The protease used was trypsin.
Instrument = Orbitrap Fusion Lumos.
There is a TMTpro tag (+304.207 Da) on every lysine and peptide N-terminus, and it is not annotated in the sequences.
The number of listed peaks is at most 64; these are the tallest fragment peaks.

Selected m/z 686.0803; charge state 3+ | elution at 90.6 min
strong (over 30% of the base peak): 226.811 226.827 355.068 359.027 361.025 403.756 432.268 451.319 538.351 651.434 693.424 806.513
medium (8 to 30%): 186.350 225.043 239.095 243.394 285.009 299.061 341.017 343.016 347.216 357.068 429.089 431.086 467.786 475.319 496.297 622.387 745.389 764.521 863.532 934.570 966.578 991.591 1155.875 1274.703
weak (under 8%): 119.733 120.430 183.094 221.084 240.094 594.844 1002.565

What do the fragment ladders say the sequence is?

The uncharged mass of the precursor at m/z 686.0803 (3+) is 2055.219 Da.

The y series is read from the C-terminus and starts from water plus a proton (19.018):
y1 451.319: +432.301 = K(+304.21)
y2 538.351: +87.032 = S
y3 651.434: +113.083 = L/I
y4 764.521: +113.087 = L/I
y6 966.578: +202.057 = possibly D + S (order not shown)
Spacing between the final y ion and MH+: 1089.65 = a gap that this step does not resolve

b series from the N-terminal end, starting value H+ (1.007):
b2 475.319: +474.312 = possibly A + V, or G + L/I, after taking off the terminal +304.21 (order not shown)
b3 622.387: +147.068 = F
b4 693.424: +71.037 = A
b5 806.513: +113.089 = L/I
b6 863.532: +57.019 = G
b7 934.570: +71.038 = A
b8 991.591: +57.021 = G

From b 991.591, y 966.578 and the neutral mass: 99.06 = V

These singly charged ions give only part of the sequence: [474.312 Da]FALGAGV[202.057 Da]LLSK. Each L may be isoleucine.

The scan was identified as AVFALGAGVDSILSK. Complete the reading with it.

474.312: [+304.2071]-AV, 474.313 by calculation
202.057: DS, 202.059 by calculation
Total: 2055.223 Da calculated, 2055.219 Da from the precursor.

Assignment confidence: 0.99
Peak annotations: 451.319 is y1+, 475.319 is b2+, 538.351 is y2+, 622.387 is b3+, 651.434 is y3+, 693.424 is b4+, 764.521 is y4+, 806.513 is b5+, 863.532 is b6+, 934.570 is b7+, 966.578 is y6+, 991.591 is b8+, 1274.703 is b11-H2O+